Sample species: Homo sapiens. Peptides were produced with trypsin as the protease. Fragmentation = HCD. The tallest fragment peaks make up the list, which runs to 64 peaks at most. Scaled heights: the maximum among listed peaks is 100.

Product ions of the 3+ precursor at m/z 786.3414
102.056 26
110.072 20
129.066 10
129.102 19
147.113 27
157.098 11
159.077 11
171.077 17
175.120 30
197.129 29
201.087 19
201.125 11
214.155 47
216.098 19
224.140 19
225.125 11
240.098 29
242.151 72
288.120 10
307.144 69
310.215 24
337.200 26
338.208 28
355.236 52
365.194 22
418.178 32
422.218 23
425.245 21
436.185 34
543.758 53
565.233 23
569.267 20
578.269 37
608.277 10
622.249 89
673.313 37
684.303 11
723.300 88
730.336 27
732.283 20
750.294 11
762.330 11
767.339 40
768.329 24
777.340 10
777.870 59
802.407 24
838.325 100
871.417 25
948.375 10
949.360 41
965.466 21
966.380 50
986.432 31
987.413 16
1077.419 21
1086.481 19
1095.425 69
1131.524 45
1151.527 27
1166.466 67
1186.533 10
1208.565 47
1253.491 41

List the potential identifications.
QLISSGSSENTSAEQDTGEEC(cam)K
Estimated confidence: 99%

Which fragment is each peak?
102.056 is imm. E, 129.102 is y1-H2O, 147.113 is y1, 159.077 is internal-SA, 201.087 is internal-AE, 201.125 is internal-IS, 214.155 is a2, 216.098 is internal-NT, 224.140 is b2-H2O, 225.125 is b2-NH3, 242.151 is b2, 288.120 is internal-SAE, 307.144 is y2, 338.208 is b3-NH3, 355.236 is b3, 418.178 is y3-H2O, 425.245 is b4-NH3, 436.185 is y3, 565.233 is y4, 622.249 is y5, 723.300 is y6, 838.325 is y7, 871.417 is b9-H2O, 948.375 is y8-H2O, 949.360 is y8-NH3, 966.380 is y8, 986.432 is b10-NH3, 1077.419 is y9-H2O, 1095.425 is y9, 1166.466 is y10, 1253.491 is y11